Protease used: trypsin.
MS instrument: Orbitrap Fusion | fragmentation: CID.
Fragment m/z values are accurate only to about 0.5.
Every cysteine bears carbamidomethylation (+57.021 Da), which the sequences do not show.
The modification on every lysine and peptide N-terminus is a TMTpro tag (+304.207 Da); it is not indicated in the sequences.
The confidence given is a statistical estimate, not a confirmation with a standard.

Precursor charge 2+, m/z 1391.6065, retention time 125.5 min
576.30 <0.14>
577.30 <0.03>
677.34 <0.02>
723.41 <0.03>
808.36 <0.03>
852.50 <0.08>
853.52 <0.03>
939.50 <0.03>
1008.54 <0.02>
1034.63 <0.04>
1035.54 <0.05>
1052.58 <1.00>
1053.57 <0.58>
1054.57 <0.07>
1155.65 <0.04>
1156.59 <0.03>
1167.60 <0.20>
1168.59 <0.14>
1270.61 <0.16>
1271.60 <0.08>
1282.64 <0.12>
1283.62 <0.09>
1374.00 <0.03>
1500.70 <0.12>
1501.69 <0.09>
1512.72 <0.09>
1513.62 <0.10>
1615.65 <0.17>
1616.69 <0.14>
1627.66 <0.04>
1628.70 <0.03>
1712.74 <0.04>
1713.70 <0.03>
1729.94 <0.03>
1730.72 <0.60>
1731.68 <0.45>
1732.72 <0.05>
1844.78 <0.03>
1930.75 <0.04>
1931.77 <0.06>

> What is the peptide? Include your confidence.
GVDFESSEDDDDDPFMNTSSLR
Confidence: 0.99

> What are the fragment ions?
576.30 -> b3; 577.30 -> b3 13C; 677.34 -> y6; 723.41 -> b4; 808.36 -> y7; 852.50 -> b5; 853.52 -> b5 13C; 939.50 -> b6; 1008.54 -> b7-H2O; 1034.63 -> y9-H2O; 1035.54 -> y9-NH3; 1052.58 -> y9; 1053.57 -> y9 13C; 1155.65 -> b8; 1156.59 -> b8 13C; 1167.60 -> y10; 1168.59 -> y10 13C; 1270.61 -> b9; 1271.60 -> b9 13C; 1282.64 -> y11; 1283.62 -> y11 13C; 1500.70 -> b11; 1501.69 -> b11 13C; 1512.72 -> y13; 1513.62 -> y13 13C; 1615.65 -> b12; 1616.69 -> b12 13C; 1627.66 -> y14; 1628.70 -> y14 13C; 1712.74 -> b13-H2O; 1713.70 -> b13-H2O 13C; 1730.72 -> b13; 1731.68 -> b13 13C; 1930.75 -> y17; 1931.77 -> y17 13C

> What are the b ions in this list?
b3, b4, b5, b6, b8, b9, b11, b12 and b13.